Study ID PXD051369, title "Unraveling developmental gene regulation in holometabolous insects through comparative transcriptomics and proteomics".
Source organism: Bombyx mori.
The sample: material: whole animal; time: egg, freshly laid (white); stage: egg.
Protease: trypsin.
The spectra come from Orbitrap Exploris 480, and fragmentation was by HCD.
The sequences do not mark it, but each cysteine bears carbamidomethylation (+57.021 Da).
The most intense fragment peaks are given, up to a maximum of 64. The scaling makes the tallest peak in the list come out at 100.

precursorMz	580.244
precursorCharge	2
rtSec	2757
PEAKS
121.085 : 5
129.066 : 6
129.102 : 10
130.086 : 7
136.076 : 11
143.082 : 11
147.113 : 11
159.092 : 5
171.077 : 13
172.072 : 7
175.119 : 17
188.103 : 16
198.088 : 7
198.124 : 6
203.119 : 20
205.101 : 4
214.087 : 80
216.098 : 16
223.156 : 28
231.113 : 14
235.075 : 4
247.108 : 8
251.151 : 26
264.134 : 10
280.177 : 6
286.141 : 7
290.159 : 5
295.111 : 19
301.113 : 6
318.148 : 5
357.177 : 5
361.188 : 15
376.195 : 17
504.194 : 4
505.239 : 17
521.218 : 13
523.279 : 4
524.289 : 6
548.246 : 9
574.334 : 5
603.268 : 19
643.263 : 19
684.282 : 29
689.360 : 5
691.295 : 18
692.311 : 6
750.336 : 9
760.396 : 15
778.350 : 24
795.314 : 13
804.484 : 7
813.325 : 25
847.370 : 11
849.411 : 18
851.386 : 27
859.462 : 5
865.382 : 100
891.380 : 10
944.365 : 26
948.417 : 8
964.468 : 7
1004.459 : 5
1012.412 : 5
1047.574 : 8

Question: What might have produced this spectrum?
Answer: FM(ox)SSWESNR
Confidence: 99%

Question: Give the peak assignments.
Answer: [(159.092, "imm. W"), (175.119, "y1"), (231.113, "b2-CH4SO"), (295.111, "b2"), (318.148, "b3-CH4SO"), (376.195, "y3"), (505.239, "y4"), (548.246, "prec-CH4SO²⁺"), (778.350, "y6"), (847.370, "y7-H2O"), (865.382, "y7"), (948.417, "y8-CH4SO"), (1012.412, "y8")]
Probably co-isolated: LGDAIDKTSLK/2 at m/z 580.83, with y1 147.113, b3 286.141, b4 357.177, y7 804.484, y10 1047.574